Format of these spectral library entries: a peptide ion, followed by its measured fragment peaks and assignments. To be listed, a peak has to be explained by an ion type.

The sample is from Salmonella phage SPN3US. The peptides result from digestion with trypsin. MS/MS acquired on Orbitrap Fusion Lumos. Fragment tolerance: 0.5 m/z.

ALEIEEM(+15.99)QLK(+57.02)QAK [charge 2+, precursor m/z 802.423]
129.16[325] = y1-H2O
147.17[290] = y1
157.15[846] = a2
185.13[999] = b2
218.22[220] = y2
314.15[949] = b3
328.17[191] = y3-H2O
329.22[236] = y3-NH3
346.19[280] = y3
427.33[206] = b4
460.29[158] = y7(2+)
531.38[419] = y4
589.42[178] = y9(2+)
644.49[293] = y5
645.96[188] = y10(2+)
729.38[294] = b12(2+)
772.44[204] = y6
793.57[467] = prec-H2O(2+)
960.45[210] = b8
1048.60[233] = y8
1177.55[215] = y9
Reliability: 90%

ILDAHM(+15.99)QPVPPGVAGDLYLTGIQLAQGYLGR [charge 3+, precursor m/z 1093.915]
136.11[104] = Imm-Y
175.16[122] = y1
232.21[212] = y2
345.24[224] = y3
508.35[110] = y4
550.36[111] = b5
565.24[412] = y5
693.36[281] = y6
697.31[178] = b6
764.42[521] = y7
765.37[119] = y7+i
807.94[147] = b16(2+)
825.45[360] = b7
864.44[106] = b17(2+)
877.53[376] = y8
946.09[128] = b18(2+) or y18-H2O(2+)
988.49[119] = y9-NH3
993.54[136] = a9 or b19-H2O(2+)
1005.57[579] = y9
1006.54[148] = y9+i
1021.53[999] = b9
1022.51[300] = b9+i
1118.63[179] = y10 or b10
1130.30[211] = y22(2+)
1175.64[533] = y11
1176.65[174] = y11+i
1276.65[310] = y12
1277.70[153] = y12+i
1389.81[102] = y13
Reliability: 99%

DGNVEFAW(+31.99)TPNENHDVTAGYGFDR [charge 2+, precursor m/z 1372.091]
175.18[743] = y1
269.10[125] = b3-H2O
287.15[892] = b3
290.20[235] = y2
358.17[395] = a4
386.27[483] = b4
437.17[271] = y3
494.25[746] = y4
498.23[323] = b5-NH3
515.25[262] = b5
634.37[212] = a6
644.23[166] = b6-H2O
657.30[207] = y5
714.31[999] = y6
716.32[199] = b7-NH3
733.31[247] = b7
785.36[578] = y7
846.38[667] = y15(2+)
886.43[859] = y8
887.33[133] = y8+i
897.05[234] = y16(2+)
933.26[178] = b8-H2O
985.36[619] = y9
1052.29[143] = b9
1100.39[539] = y10
1237.53[277] = y11
Reliability: 90%